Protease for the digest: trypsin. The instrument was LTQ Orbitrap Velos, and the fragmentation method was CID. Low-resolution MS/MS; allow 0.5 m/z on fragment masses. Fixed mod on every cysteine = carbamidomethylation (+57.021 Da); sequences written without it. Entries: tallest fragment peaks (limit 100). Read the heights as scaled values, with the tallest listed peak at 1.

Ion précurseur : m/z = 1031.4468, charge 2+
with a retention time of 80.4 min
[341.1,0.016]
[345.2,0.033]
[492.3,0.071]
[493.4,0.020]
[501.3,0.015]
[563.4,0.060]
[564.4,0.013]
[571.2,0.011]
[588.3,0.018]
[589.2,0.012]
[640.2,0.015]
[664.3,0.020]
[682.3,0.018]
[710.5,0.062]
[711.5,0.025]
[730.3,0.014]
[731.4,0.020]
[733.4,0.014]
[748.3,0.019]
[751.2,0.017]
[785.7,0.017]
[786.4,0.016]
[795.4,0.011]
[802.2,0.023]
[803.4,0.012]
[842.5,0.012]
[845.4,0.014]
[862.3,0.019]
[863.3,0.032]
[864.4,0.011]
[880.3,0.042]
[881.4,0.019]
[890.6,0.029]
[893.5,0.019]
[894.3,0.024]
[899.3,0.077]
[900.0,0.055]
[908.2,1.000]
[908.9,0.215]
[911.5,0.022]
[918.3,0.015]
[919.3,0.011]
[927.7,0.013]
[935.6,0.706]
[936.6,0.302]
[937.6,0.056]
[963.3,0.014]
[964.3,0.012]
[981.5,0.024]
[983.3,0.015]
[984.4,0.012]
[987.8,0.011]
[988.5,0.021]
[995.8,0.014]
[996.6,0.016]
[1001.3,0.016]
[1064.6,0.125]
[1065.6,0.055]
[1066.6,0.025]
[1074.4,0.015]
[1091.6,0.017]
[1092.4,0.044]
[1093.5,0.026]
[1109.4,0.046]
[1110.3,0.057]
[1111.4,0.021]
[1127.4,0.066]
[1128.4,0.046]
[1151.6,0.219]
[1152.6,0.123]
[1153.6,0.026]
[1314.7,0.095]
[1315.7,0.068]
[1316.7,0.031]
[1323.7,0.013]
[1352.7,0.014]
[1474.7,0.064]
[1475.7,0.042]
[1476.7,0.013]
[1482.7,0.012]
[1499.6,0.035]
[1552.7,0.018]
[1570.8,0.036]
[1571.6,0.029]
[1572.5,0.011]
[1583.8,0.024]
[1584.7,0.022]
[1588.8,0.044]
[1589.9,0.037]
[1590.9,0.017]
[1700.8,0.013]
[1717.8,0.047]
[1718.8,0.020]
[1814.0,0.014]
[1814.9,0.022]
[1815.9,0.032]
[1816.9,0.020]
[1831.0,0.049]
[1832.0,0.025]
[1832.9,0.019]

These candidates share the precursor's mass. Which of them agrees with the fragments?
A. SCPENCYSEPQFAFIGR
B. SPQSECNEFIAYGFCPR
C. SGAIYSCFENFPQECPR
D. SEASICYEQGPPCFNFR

It's A: SCPENCYSEPQFAFIGR. Match counts for b and y ions: 23 for A, 4 for B, 7 for C and 2 for D.

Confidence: 99%
Interpreted peaks: [(908.2, "y15++"), (935.6, "y8"), (936.6, "y8 iso1"), (1151.6, "y10"), (1064.6, "y9"), (1152.6, "y10 iso1"), (1314.7, "y11"), (492.3, "y4"), (1315.7, "y11 iso1"), (1127.4, "b9"), (1474.7, "y12"), (710.5, "y6"), (563.4, "y5"), (1110.3, "b9-NH3"), (1065.6, "y9 iso1"), (1128.4, "b9 iso1"), (1109.4, "b9-H2O"), (1588.8, "y13"), (1475.7, "y12 iso1"), (1589.9, "y13 iso1"), (1499.6, "b12"), (711.5, "y6 iso1"), (981.5, "b8-NH3"), (894.3, "b7-NH3"), (1814.9, "y15"), (911.5, "b7"), (1111.4, "b9-NH3 iso1"), (731.4, "b6-NH3"), (493.4, "y4 iso1"), (564.4, "y5 iso1")]